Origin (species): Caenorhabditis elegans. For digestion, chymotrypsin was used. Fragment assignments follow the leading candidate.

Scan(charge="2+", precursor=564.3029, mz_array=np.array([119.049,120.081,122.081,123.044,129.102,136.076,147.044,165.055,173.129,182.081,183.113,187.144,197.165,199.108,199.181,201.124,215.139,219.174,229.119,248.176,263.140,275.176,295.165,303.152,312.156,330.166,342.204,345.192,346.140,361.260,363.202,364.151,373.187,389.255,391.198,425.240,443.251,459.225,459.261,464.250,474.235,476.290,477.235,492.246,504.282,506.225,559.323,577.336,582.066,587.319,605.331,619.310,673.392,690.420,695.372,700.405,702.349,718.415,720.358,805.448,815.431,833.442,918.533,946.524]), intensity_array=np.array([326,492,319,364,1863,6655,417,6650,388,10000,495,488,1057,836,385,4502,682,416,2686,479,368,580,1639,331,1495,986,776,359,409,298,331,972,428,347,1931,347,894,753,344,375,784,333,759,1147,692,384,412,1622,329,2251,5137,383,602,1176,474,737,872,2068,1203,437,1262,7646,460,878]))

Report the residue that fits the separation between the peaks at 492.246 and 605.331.
Here the gap is 113.085, a match for leucine or isoleucine (L/I) with its residue mass of 113.084.

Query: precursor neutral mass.
(m/z − 1.00728) × 2 = 1126.591 Da.

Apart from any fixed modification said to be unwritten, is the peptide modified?
Modifications to report: none.

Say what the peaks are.
182.081: y1 | 295.165: y2 | 391.198: b3 | 492.246: b4 | 605.331: b5 | 718.415: b6 | 833.442: b7 | 946.524: b8 | 373.187: b3-H2O | 474.235: b4-H2O | 587.319: b5-H2O | 700.405: b6-H2O | 815.431: b7-H2O | 248.176: a2 | 363.202: a3 | 464.250: a4 | 577.336: a5 | 690.420: a6 | 805.448: a7 | 918.533: a8 | 187.144: int TL-CO | 201.124: int ID-CO | 215.139: int TL | 229.119: int ID | 312.156: int DTL-H2O | 330.166: int DTL | 342.204: int LID | 346.140: int FDT-H2O | 364.151: int FDT | 443.251: int DTLI | 477.235: int FDTL | 120.081: imm(F) | 136.076: imm(Y)

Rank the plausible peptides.
* KFDTLIDLY (99%)

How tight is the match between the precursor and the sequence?
The m/z calculates to 564.3028, so the error is +0.2 ppm.

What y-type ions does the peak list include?
y1 and y2.

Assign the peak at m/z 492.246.
The peak at m/z 492.246 is b4: the first 4 residues (KFDT), charge 1+.